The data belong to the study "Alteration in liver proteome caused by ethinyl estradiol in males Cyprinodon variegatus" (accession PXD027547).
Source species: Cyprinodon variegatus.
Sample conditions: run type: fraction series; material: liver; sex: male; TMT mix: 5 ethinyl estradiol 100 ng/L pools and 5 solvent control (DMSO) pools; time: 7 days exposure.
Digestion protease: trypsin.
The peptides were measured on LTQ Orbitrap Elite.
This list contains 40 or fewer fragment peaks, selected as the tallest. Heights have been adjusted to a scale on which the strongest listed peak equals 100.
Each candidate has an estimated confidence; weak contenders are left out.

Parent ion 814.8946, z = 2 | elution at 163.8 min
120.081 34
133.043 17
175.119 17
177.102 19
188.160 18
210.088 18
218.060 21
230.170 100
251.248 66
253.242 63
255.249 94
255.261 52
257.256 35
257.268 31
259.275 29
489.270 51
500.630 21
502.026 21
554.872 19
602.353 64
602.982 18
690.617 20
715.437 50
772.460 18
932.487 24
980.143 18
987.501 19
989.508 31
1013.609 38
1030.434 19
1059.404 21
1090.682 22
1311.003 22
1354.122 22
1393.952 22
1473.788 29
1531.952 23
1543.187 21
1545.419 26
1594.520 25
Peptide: (tmt)-VC(cam)LLGC(cam)GVC(cam)TGFG, very strong
Modified residues: a TMT 6/10/11-plex tag on the N-terminus, carbamidomethylation on C2, carbamidomethylation on C6 and carbamidomethylation on C9 | Elemental formula: C66[13C]4H114N17[15N]O20S3 | Mass error: +1.4 ppm | Explained intensity: 30% | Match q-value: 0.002 | Observed mass: 1627.775 Da | Specificity: one end was not made by the enzyme
Identified fragments: tag ion = 230.170, b3 = 602.353, b2 = 489.270, b4 = 715.437, imm(F) = 120.081, b7 = 989.508, b6 = 932.487, b5 = 772.460, imm(C(cam)) = 133.043